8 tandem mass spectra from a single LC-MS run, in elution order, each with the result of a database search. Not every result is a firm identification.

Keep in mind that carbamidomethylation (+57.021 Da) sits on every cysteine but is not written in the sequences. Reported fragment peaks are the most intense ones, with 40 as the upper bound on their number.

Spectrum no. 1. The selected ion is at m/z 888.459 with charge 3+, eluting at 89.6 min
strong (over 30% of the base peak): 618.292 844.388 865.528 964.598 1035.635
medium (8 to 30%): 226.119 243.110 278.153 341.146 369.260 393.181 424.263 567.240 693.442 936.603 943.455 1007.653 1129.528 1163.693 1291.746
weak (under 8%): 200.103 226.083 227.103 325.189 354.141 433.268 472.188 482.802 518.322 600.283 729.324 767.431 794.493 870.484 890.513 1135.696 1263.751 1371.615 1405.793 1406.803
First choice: VLRPQVTAVAQQNQGEVPEPQDMK selected as M+1
Assignment confidence: 90%
Intensity explained: 95%
Peak identities:
internal-AQ: 200.103
internal-PQ: 226.119
internal-PE: 227.103
internal-QN: 243.110
y2: 278.153
internal-PQV: 325.189
internal-PQD: 341.146
b3: 369.260
y3: 393.181
b8-H2O++: 424.263
b8++: 433.268
internal-PQDM: 472.188
b9++: 482.802
b10++: 518.322
internal-PEPQD: 567.240
y5-H2O: 600.283
y5: 618.292
b6: 693.442
y6-H2O: 729.324
b14++: 767.431
b7: 794.493
y7: 844.388
b8: 865.528
a9: 936.603
y8: 943.455
b9: 964.598
b10: 1035.635
y10: 1129.528
a11: 1135.696
b11: 1163.693
a12: 1263.751
b12: 1291.746
y12: 1371.615
b13: 1405.793
b13 isotope: 1406.803

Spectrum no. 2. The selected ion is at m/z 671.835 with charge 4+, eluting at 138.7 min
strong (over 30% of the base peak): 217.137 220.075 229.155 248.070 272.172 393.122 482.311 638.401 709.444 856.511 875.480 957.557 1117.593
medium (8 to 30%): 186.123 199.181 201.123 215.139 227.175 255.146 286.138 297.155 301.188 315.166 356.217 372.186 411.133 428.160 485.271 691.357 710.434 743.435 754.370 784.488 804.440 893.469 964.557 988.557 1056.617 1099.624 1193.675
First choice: CSYQPTMEGVHTVHVTFAGVPIPR selected as M+1
Assignment confidence: 90%
Intensity explained: 48%
Peak identities:
internal-TV: 201.123
a2: 220.075
b2: 248.070
y2-NH3: 255.146
y2: 272.172
internal-EGV: 286.138
b3-H2O: 393.122
b3: 411.133
y4: 482.311
y6: 638.401
y7: 709.444
y8: 856.511
y9: 957.557
y10: 1056.617
y11: 1193.675

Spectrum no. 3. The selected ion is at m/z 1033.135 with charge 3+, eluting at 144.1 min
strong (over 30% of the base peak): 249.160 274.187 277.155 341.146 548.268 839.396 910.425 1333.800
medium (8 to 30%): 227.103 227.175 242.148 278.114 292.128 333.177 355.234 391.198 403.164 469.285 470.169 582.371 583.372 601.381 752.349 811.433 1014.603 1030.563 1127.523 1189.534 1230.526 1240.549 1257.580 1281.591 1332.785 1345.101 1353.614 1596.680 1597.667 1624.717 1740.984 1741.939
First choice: LYNPENIYLSEHGGGAGN[+0.9840]NWASGFSQGEK
Assignment confidence: 35%
Alternatives: LYNPENIYLSEHGGGAGNN[+0.9840]WASGFSQGEK - 25%; LYNPENIYLSEHGGGAGNNWASGFSQGEK selected as M+1 - 15%; LYNPEN[+0.9840]IYLSEHGGGAGNNWASGFSQGEK - 10%
Peak identities for the leading candidate:
a2: 249.160
b2: 277.155
internal-SGF: 292.128
y3: 333.177
internal-NPE: 341.146
b3: 391.198
y5: 548.268
y7: 752.349
y8: 839.396
y9: 910.425
y26-H2O++: 1345.101
y17: 1624.717

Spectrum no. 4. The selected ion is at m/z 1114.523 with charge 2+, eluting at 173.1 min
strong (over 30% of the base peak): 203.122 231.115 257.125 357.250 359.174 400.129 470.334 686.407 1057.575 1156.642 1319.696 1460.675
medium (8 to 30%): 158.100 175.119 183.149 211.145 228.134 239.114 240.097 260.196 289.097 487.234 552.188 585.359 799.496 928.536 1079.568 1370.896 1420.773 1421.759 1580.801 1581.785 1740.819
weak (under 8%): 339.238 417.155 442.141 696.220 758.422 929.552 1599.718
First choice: MVQQCCTYVEEITDLPIK selected as M+1
Assignment confidence: 85%
Intensity explained: 76%
Peak identities:
internal-LP-CO: 183.149
a2: 203.122
internal-LP: 211.145
internal-VQ: 228.134
b2: 231.115
internal-QQ: 257.125
y2: 260.196
internal-QC: 289.097
y3-H2O: 339.238
y3: 357.250
b3: 359.174
internal-QQC: 417.155
y4: 470.334
b4: 487.234
y5: 585.359
y6: 686.407
y7: 799.496
y8: 928.536
y9: 1057.575
y10: 1156.642
y11: 1319.696
y12: 1420.773
y13: 1580.801
y14: 1740.819

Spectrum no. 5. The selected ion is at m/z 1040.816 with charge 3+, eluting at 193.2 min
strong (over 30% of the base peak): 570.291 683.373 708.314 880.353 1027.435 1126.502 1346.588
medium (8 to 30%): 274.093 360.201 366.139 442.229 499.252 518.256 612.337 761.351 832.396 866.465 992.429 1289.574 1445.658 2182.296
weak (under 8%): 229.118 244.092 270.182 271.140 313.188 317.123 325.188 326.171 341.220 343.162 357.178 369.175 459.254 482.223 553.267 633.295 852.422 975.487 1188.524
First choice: ALADAQIPYSAVDQACVGYVFGDSTCGQR selected as M+1
Assignment confidence: 90%
Intensity explained: 60%
Peak identities:
internal-DQ: 244.092
internal-AQI: 313.188
internal-VDQ: 343.162
y3: 360.201
b5: 442.229
b6-NH3: 553.267
b6: 570.291
internal-PYSAVD: 633.295
b7: 683.373
y6: 708.314
y9: 1027.435
y10: 1126.502
y11: 1289.574
y12: 1346.588
y13: 1445.658

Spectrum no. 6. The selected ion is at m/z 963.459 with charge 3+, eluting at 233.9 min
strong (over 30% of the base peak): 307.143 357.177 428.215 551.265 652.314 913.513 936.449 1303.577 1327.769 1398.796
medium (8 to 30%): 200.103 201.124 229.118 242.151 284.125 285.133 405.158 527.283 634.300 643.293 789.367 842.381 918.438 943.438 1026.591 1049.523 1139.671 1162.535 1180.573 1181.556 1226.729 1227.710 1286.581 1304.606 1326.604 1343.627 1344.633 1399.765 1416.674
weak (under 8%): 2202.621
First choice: QAGSDRPFTLDDLQYMIFHTPFCK selected as M+1
Assignment confidence: 90%
Intensity explained: 52%
Peak identities:
b2: 200.103
internal-LD-CO: 201.124
internal-LD: 229.118
internal-LQ: 242.151
internal-FH: 285.133
y2: 307.143
internal-DLQ: 357.177
internal-PFC: 405.158
y4: 551.265
y5-H2O: 634.300
b12-H2O++: 643.293
y5: 652.314
y6: 789.367
b8-NH3: 842.381
y7-H2O: 918.438
y8: 1049.523
y9: 1180.573
y10-NH3: 1326.604
y10: 1343.627
y22++: 1344.633
b13: 1416.674

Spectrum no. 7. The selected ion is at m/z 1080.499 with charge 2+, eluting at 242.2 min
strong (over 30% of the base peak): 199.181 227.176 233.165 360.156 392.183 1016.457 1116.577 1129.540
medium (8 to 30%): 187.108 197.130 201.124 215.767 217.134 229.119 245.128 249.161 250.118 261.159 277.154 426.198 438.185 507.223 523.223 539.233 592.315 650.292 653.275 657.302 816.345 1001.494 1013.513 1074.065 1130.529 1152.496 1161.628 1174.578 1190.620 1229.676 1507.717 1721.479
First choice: YLDLFTNYISLYNTCMK selected as M+1
Assignment confidence: 60%
Alternatives: YLDLFTN[+0.9840]YISLYNTCMK - 30%
Peak identities for the leading candidate:
a2: 249.161
b2: 277.154
b3: 392.183
y3: 438.185
y4: 539.233
y5: 653.275
y6: 816.345
y8: 1016.457
y9: 1129.540

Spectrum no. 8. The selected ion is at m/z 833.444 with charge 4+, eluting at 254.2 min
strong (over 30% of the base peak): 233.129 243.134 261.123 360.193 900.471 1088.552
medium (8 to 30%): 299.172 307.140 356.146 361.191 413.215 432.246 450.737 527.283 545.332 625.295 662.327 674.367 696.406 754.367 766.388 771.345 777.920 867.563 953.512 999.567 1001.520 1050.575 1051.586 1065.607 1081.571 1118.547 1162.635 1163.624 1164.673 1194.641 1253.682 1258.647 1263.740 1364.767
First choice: EIYPYVIQELRPTLNELGISTPEELGLDK selected as M+1
Assignment confidence: 85%
Intensity explained: 42%
Peak identities:
b2: 243.134
internal-PEE: 356.146
internal-PYV: 360.193
y4: 432.246
y8++: 450.737
y5: 545.332
y6: 674.367
y8: 900.471
y9: 1001.520
y10: 1088.552
b9-NH3: 1118.547
y21++: 1162.635
y12: 1258.647

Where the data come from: Species: Homo sapiens. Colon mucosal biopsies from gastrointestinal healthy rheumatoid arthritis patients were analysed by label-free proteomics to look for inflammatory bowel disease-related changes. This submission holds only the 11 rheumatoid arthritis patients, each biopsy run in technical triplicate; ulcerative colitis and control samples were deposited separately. Sample conditions: material: colon mucosa biopsy; clinical group: rheumatoid arthritis, gastrointestinal healthy; method: label-free LC-MS/MS, Q Exactive Plus, positive DDA. Protein digestion was performed with trypsin. Fragmentation technique: HCD.